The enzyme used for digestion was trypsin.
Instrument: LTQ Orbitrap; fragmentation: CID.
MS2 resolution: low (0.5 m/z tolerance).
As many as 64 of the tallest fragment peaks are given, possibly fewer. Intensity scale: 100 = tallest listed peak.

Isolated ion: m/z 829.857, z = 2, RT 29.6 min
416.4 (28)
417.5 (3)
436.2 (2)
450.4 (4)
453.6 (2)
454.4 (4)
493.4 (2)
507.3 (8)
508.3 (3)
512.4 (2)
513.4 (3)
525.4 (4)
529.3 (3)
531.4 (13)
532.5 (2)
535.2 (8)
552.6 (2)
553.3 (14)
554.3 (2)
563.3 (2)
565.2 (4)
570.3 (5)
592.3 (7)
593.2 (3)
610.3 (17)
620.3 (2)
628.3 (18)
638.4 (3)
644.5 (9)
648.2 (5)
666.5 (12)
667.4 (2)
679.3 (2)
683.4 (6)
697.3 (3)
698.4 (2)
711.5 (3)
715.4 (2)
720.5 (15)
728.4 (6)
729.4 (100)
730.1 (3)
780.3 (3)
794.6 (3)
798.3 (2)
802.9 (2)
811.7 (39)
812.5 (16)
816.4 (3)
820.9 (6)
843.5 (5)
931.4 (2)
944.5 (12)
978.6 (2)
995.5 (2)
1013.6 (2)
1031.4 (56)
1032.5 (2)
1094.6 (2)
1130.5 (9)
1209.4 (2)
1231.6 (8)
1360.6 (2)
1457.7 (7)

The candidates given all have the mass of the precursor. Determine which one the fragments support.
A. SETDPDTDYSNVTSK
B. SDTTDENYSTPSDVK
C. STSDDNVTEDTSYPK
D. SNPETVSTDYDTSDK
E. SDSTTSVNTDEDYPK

SNPETVSTDYDTSDK, choice D. Matched fragment ions of the b and y series: 3 for A, 3 for B, 1 for C, 18 for D and 1 for E.

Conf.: high, 99%
Marked peaks: 450.4 y4 | 565.2 y5 | 728.4 y6 | 843.5 y7 | 944.5 y8 | 1031.4 y9 | 1130.5 y10 | 1231.6 y11 | 1360.6 y12 | 1457.7 y13 | 729.4 y13++ | 529.3 b5 | 628.3 b6 | 715.4 b7 | 816.4 b8 | 931.4 b9 | 1094.6 b10 | 1209.4 b11 | 1013.6 y9-H2O | 507.3 y9-H2O++ | 720.5 y13-H2O++ | 610.3 b6-H2O | 697.3 b7-H2O | 798.3 b8-H2O | 1032.5 y9 iso1